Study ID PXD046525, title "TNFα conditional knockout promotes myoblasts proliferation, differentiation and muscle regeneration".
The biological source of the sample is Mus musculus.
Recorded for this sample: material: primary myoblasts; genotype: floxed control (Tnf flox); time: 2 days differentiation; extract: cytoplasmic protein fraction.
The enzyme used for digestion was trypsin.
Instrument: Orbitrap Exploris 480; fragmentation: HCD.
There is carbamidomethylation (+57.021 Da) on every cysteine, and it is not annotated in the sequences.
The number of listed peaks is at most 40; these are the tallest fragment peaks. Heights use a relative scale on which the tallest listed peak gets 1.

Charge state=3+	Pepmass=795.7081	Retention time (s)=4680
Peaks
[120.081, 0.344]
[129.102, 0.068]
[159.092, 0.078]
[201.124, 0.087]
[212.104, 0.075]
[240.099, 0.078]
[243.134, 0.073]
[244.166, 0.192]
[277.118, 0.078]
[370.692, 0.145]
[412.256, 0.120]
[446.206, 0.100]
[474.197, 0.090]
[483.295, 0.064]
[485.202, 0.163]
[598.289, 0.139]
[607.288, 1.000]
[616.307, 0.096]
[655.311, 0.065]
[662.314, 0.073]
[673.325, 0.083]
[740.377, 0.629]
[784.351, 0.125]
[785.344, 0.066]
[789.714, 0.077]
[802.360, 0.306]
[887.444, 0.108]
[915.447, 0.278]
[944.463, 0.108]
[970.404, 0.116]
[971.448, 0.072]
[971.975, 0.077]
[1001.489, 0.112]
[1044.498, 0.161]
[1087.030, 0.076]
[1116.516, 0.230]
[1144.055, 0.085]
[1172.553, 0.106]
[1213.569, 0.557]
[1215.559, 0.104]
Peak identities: 244.166 is y2 +PK; 412.256 is y4 +PA; 483.295 is y5 +A; 740.377 is y7 +PC; 370.692 is y7^2; 887.444 is y8 +F; 944.463 is y9 +G; 1001.489 is y10 +G; 1116.516 is y11 +N[Deamidated]; 1213.569 is y12 +P; 607.288 is y12^2; 673.325 is b6; 802.360 is b7 +E; 915.447 is b8 +L; 1044.498 is b9 +E; 1172.553 is b10 +Q; 129.102 is y1-H2O; 485.202 is b4-H2O; 598.289 is b5-H2O; 655.311 is b6-H2O; 784.351 is b7-H2O; 243.134 is internal EL; 277.118 is internal FE; 474.197 is internal PN[Deamidated]GGF; 120.081 is Imm-F
Hits: {"EPFELGELEQPN[Deamidated]GGFPCAPAPK": "almost certain"}
Mods: deamidation on N12
Formula: C107H157N25O35S
Precursor mass error: +1.3 ppm
Measured neutral mass: 2384.102 Da